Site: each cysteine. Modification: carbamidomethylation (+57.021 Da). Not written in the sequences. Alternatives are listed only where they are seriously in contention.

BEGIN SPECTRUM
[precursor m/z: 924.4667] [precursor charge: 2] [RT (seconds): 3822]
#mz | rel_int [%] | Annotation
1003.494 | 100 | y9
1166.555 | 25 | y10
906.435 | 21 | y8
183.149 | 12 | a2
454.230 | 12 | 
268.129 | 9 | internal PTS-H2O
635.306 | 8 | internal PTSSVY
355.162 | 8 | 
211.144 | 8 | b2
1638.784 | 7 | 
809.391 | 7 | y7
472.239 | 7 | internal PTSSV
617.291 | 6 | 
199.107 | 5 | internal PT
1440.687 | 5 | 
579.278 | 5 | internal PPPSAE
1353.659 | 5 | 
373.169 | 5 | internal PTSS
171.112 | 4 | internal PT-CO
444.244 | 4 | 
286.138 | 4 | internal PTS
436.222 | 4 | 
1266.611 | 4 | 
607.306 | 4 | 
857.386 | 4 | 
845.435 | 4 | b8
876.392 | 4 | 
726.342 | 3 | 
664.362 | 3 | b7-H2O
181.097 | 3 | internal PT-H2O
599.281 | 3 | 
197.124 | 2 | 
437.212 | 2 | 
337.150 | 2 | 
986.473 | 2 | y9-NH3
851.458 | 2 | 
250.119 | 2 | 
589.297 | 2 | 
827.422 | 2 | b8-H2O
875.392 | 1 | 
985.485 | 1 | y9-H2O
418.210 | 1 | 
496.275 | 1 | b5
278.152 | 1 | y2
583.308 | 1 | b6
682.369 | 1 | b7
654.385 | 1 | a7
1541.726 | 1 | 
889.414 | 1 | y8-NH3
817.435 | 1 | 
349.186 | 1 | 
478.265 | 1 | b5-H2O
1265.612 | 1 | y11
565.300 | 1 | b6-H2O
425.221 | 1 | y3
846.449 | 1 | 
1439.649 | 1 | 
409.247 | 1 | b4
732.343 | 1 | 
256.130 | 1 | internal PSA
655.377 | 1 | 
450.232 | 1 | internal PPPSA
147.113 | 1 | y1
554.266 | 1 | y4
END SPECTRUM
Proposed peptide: PLPTSSVYPPPSAEFMK, 0.99
Precursor error: +0.7 ppm
Matched intensity: 72%
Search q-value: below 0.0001
Protein's organism: Sordaria macrospora
Neutral mass: 1846.919 Da
Residues whose order the peaks leave open: P1-L2, P3-T4, P11-A13

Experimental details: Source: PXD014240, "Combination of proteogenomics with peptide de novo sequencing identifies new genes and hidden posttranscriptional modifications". Species of origin: Sordaria macrospora. The sample: strain: R19027 (wild type); genotype: wild type; genome: PRJNA391581; material: mycelium; time: 7 days; medium: BMM liquid medium; method: trypsin digestion, pH 8. Proteins were subjected to digestion with trypsin.